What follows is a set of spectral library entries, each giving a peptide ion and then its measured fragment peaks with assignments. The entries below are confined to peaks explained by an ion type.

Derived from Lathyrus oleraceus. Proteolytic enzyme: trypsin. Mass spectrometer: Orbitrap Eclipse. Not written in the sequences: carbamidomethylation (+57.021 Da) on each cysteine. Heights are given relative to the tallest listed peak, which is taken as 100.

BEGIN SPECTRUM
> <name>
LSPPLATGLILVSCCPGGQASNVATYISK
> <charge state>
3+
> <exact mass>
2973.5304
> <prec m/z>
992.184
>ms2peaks
133.043; 24 [imm. C(cam)]
136.076; 10 [imm. Y]
147.113; 10 [y1]
155.081; 8 [internal PG]
216.134; 8 [y2-H2O]
234.145; 51 [y2]
248.069; 15 [internal SC]
308.197; 18 [internal PPL]
340.164; 24 [internal PGGQ]
347.231; 23 [y3]
379.233; 22 [internal PPLA]
408.101; 14 [internal SCC]
480.282; 12 [internal PPLAT]
510.293; 32 [y4]
579.354; 17 [b6]
611.343; 25 [y5]
682.380; 42 [y6]
688.349; 16 [y14-NH3²⁺]
696.862; 68 [y14²⁺]
697.362; 73 [y14²⁺ isotope]
737.425; 10 [b8]
776.877; 25 [y15²⁺]
781.456; 10 [y7]
832.494; 10 [b9-H2O]
850.507; 22 [b9]
895.490; 18 [y8]
945.584; 12 [b10-H2O]
963.592; 38 [b10]
982.516; 48 [y9]
1053.559; 50 [y10]
1076.673; 24 [b11]
1157.743; 13 [b12-H2O]
1164.602; 10 [y11-NH3]
1175.740; 20 [b12]
1176.744; 22 [b12 isotope]
1238.633; 14 [y12]
1239.643; 19 [y12 isotope]
1295.656; 14 [y13]
1392.715; 85 [y14]
1393.717; 100 [y14 isotope]
END SPECTRUM
Chance of being right: 99%

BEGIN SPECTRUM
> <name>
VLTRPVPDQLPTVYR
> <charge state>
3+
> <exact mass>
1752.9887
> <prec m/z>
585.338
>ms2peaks
136.076; 1 [imm. Y]
169.134; 2 [internal PV-CO]
171.113; 2 [internal PT-CO]
175.119; 4 [y1]
181.097; 1 [internal PT-H2O]
185.165; 8 [a2]
197.129; 1 [internal PV]
199.108; 2 [internal PT]
213.087; 3 [internal PD]
213.160; 3 [b2]
280.166; 2 [internal PTV-H2O]
298.177; 1 [internal PTV]
318.180; 20 [y5²⁺]
321.157; 2 [y2-NH3]
338.183; 2 [y2]
341.147; 8 [internal PDQ]
437.252; 5 [y3]
470.310; 3 [b4]
494.785; 1 [b9-H2O²⁺]
503.789; 5 [b9²⁺]
538.300; 13 [y4]
544.792; 1 [y9²⁺]
560.331; 2 [b10²⁺]
567.363; 2 [b5]
617.342; 5 [y5-H2O]
618.326; 4 [y5-NH3]
635.353; 100 [y5]
638.437; 7 [a6]
648.421; 2 [b6-H2O]
666.431; 21 [b6]
748.436; 9 [y6]
762.914; 2 [y13-NH3²⁺]
771.427; 19 [y13²⁺]
827.968; 6 [y14²⁺]
859.469; 2 [y7-NH3]
876.495; 4 [y7]
878.511; 31 [b8]
978.574; 3 [a9]
988.559; 2 [b9-H2O]
991.521; 2 [y8]
1006.569; 42 [b9]
1088.574; 2 [y9]
1091.657; 11 [a10]
1119.653; 10 [b10]
1284.695; 1 [y11]
END SPECTRUM
Chance of being right: 99%

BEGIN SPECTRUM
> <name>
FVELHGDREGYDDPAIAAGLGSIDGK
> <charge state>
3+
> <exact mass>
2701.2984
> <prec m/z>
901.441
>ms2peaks
110.070; 7 [imm. H]
120.080; 22 [imm. F]
129.101; 21 [y1-H2O]
136.075; 8 [imm. Y]
147.112; 9 [y1]
204.134; 25 [y2]
219.148; 45 [a2]
247.143; 20 [b2]
319.161; 23 [y3]
376.185; 29 [b3]
432.246; 10 [y4]
519.276; 9 [y5]
576.297; 30 [y6]
585.325; 8 [y13²⁺]
598.330; 11 [a5]
626.327; 14 [b5]
689.377; 12 [y7]
709.818; 25 [b12²⁺]
746.402; 43 [y8]
758.324; 7 [b13-H2O²⁺]
767.333; 100 [b13²⁺]
815.858; 26 [b14²⁺]
817.439; 53 [y9]
851.376; 93 [b15²⁺]
852.414; 7 [y25³⁺]
888.476; 85 [y10]
907.918; 36 [b16²⁺]
943.437; 32 [b17²⁺]
978.959; 8 [b18²⁺]
1001.560; 24 [y11]
1007.462; 12 [b19²⁺]
1038.992; 35 [y21²⁺]
1072.596; 8 [y12]
1092.508; 9 [b21²⁺]
1107.520; 31 [y22²⁺]
1169.649; 56 [y13]
1228.592; 13 [y24²⁺]
1284.672; 11 [y14]
1418.628; 7 [b12]
1533.656; 29 [b13]
END SPECTRUM
Chance of being right: 99%

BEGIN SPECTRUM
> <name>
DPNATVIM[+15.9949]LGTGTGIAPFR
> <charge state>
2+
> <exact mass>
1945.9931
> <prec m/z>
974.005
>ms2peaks
175.119; 6 [y1]
185.092; 5 [a2]
212.102; 10 [internal PN]
213.087; 7 [b2]
283.140; 13 [internal PNA]
309.118; 4 [b3-H2O]
310.102; 4 [b3-NH3]
327.130; 17 [b3]
370.172; 6 [a4]
380.157; 4 [b4-H2O]
381.141; 3 [b4-NH3]
384.188; 6 [internal PNAT]
398.167; 31 [b4]
402.214; 5 [y3-NH3]
419.240; 33 [y3]
471.221; 3 [a5]
481.204; 36 [b5-H2O]
482.190; 4 [b5-NH3]
483.255; 4 [internal PNATV]
490.277; 24 [y4]
499.215; 31 [b5]
570.289; 5 [a6]
580.273; 45 [b6-H2O]
581.256; 4 [b6-NH3]
598.283; 23 [b6]
660.382; 13 [y6]
693.356; 7 [b7-H2O]
694.340; 3 [b7-NH3]
711.367; 16 [b7]
761.428; 6 [y7]
818.452; 26 [y8]
840.394; 5 [b8-H2O]
858.403; 13 [b8]
907.490; 5 [y18-H2O²⁺]
916.490; 3 [y18²⁺]
919.499; 22 [y9]
942.007; 7 [parent-CH4SO²⁺]
958.511; 4 [y10-H2O]
964.996; 4 [parent-H2O²⁺]
971.488; 8 [b9]
976.520; 100 [y10]
1028.510; 3 [b10]
1071.590; 3 [y11-H2O]
1089.605; 59 [y11]
1172.643; 53 [y12-CH4SO]
1236.641; 56 [y12]
1285.725; 74 [y13-CH4SO]
1331.712; 4 [y13-H2O]
1349.724; 79 [y13]
1384.792; 31 [y14-CH4SO]
1448.791; 33 [y14]
1485.842; 26 [y15-CH4SO]
1549.839; 29 [y15]
1556.876; 6 [y16-CH4SO]
1620.867; 7 [y16]
1670.927; 3 [y17-CH4SO]
END SPECTRUM
Chance of being right: 99%

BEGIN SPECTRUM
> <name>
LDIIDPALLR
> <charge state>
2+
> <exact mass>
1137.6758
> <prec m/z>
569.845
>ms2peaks
86.096; 42 [imm. L/I]
169.097; 2 [internal PA]
175.119; 10 [y1]
199.180; 21 [internal II-CO]
201.123; 25 [a2]
227.176; 7 [internal II]
229.118; 42 [b2]
271.177; 1 [y2-NH3]
282.182; 4 [internal PAL]
284.125; 2 [internal DPA]
285.192; 6 [y5²⁺]
288.203; 3 [y2]
314.208; 4 [a3]
324.192; 1 [b3-H2O]
342.203; 42 [b3]
384.261; 1 [y3-NH3]
395.265; 2 [internal PALL]
397.209; 2 [internal IDPA]
401.288; 3 [y3]
427.292; 4 [a4]
455.289; 2 [b4]
457.230; 5 [internal DIID]
472.325; 4 [y4]
552.351; 6 [y5-NH3]
666.393; 2 [y6-H2O]
684.404; 100 [y6]
797.488; 80 [y7]
910.571; 32 [y8]
1025.597; 22 [y9]
END SPECTRUM
Chance of being right: 99%